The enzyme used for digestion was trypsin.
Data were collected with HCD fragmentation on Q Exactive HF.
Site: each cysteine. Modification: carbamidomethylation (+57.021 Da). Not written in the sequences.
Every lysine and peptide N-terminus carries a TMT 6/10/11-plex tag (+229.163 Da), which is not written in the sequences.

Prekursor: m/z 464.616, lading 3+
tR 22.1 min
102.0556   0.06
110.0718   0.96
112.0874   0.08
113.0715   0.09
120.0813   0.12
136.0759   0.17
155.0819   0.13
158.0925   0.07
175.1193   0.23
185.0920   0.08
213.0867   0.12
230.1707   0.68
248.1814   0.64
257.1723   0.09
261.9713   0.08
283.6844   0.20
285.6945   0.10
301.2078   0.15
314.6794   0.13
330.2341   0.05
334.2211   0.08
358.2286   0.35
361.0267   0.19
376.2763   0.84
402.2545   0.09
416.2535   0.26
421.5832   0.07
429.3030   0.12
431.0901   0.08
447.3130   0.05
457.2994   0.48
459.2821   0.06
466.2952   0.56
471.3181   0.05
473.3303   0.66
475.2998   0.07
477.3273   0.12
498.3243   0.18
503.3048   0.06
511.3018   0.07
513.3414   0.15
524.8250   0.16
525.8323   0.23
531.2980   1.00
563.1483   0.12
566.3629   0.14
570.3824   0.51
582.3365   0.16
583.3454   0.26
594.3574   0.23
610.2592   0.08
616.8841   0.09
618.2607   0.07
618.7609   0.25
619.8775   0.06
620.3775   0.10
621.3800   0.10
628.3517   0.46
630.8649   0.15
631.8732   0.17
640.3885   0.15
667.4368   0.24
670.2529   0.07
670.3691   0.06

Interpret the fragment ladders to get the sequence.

Taking the precursor at m/z 464.616 with its charge of 3+, we get a neutral mass of 1390.826 Da.

y ladder, read from the C-terminal end, beginning with water plus a proton (19.018):
y1 376.2763: +357.2585 = K(+229.16)
y2 473.3303: +97.0540 = P
y3 570.3824: +97.0521 = P
y4 667.4368: +97.0544 = P
Intact peptide (MH+) less the final y ion: 724.40 = a gap that this step does not resolve

The b series is read from the N-terminus and starts from a proton (1.007):
b1 301.2078: +300.2005 = A with the terminal +229.16
b2 402.2545: +101.0467 = T
b3 531.2980: +129.0435 = E
b4 628.3517: +97.0537 = P

Given the precursor mass, the b ion at 628.3517 and the y ion at 667.4368 break bonds that are 97.05 apart: P

ATEPPPPPK, calculated mass 1390.823 Da, is the peptide that was matched.

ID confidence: 99%
Explained peaks:
b(3) 531.2980
y(1) 376.2763
whole tag 230.1707
y(2) 473.3303
y(3) 570.3824
b(4) 628.3517
y(4) 667.4368
b(1) 301.2078
y(3)++ 285.6945
b(2) 402.2545
y(4)++ 334.2211
immonium E 102.0556
a(3) 503.3048